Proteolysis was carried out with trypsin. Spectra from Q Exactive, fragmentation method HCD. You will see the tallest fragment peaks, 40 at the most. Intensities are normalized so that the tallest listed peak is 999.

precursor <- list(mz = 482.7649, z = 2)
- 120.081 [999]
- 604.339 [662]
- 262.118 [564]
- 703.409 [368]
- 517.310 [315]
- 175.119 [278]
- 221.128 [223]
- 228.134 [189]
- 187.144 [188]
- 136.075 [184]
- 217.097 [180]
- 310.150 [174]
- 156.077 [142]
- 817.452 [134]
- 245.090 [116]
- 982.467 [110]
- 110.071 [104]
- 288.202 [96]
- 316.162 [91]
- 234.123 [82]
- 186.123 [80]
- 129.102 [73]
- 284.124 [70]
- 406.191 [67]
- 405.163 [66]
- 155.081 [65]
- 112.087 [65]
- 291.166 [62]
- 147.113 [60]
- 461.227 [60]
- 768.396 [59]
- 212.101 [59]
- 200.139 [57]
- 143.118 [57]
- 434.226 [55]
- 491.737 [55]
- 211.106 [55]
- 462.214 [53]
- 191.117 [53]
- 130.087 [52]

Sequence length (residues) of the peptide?
It contains 9 residues.

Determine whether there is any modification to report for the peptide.
No, none to report.

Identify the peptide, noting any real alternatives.
FNVSGATIR - 0.99

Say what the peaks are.
112.09 (Imm-R-NH3); 120.08 (Imm-F); 175.12 (y1); 234.12 (a2); 245.09 (b2-NH3); 262.12 (b2); 288.20 (y2); 517.31 (y5); 604.34 (y6); 703.41 (y7); 817.45 (y8)

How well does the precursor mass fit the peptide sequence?
Since the calculated m/z is 482.7642, the error works out to +1.5 ppm.

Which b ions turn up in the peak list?
b2.